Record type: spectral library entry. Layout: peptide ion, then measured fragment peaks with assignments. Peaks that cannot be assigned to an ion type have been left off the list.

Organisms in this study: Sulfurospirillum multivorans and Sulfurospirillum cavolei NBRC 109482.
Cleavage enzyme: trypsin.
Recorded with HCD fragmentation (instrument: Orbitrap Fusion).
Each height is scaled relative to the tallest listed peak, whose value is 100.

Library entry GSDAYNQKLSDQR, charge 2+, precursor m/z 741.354
136.076[8.5%] (imm(Y))
158.092[7.8%] (y1-NH3)
175.119[7.2%] (y1)
242.077[8.3%] (b3-H2O)
243.109[6.3%] (int NQ)
260.087[17.4%] (b3)
286.150[3.4%] (y2-NH3)
303.130[7.3%] (a4)
303.177[100.0%] (y2)
313.114[4.1%] (b4-H2O)
331.125[16.6%] (b4)
418.204[4.8%] (y3)
466.194[5.8%] (a5)
494.188[3.7%] (b5)
494.763[7.4%] (y8^2+)
505.237[24.1%] (y4)
576.295[7.6%] (y9^2+)
591.204[4.2%] (b6-NH3)
611.813[19.3%] (y10^2+)
618.321[30.5%] (y5)
669.325[8.2%] (y11^2+)
719.262[6.0%] (b7-NH3)
732.348[8.3%] (parent-H2O^2+)
732.841[17.0%] (parent-NH3^2+)
736.291[4.8%] (b7)
746.416[22.5%] (y6)
874.474[15.0%] (y7)
971.490[9.4%] (y8-NH3)
977.468[7.7%] (b9)
988.517[31.5%] (y8)
1134.557[4.1%] (y9-NH3)
1151.581[12.7%] (y9)
1161.515[3.6%] (b11-H2O)
1179.527[22.0%] (b11)
Confidence: confident

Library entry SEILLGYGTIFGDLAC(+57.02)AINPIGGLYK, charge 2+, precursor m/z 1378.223
136.075[18.6%] (imm(Y))
217.082[29.5%] (b2)
310.176[22.1%] (y2)
330.166[77.3%] (b3)
443.250[61.6%] (b4)
480.282[16.7%] (y4)
537.304[26.9%] (y5)
556.334[27.8%] (b5)
613.357[20.8%] (b6)
747.439[100.0%] (y7)
861.482[69.3%] (y8)
916.475[17.2%] (b9-H2O)
1029.560[18.1%] (b10-H2O)
1045.605[25.0%] (y10)
1205.637[30.8%] (y11)
1369.698[15.2%] (parent-NH3^2+)
1708.868[53.0%] (y16)
Confidence: confident